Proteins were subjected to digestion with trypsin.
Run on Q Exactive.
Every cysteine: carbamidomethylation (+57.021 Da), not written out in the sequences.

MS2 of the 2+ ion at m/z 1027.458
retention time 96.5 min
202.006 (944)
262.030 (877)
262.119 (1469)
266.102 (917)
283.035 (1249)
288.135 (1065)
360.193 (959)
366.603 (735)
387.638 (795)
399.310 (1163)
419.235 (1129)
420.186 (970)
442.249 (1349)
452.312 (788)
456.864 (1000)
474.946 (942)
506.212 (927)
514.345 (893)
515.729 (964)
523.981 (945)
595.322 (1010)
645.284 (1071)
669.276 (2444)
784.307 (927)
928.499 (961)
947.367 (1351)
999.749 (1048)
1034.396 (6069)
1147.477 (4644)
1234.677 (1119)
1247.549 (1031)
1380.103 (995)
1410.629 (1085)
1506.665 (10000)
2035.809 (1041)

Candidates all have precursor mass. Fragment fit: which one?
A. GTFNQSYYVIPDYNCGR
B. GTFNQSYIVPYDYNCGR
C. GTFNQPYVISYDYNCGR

Answer: C (GTFNQPYVISYDYNCGR). The matched b and y ions number 5 for A, 6 for B and 8 for C.

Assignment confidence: firm, 99%
Matched peaks: 1506.665 y(12)+; 1034.396 y(8)+; 1147.477 y(9)+; 669.276 y(5)+; 262.119 internal-FN; 947.367 y(7)+; 288.135 b(3)-H2O+; 420.186 b(4)+; 360.193 internal-PYV; 506.212 y(4)+; 784.307 y(6)+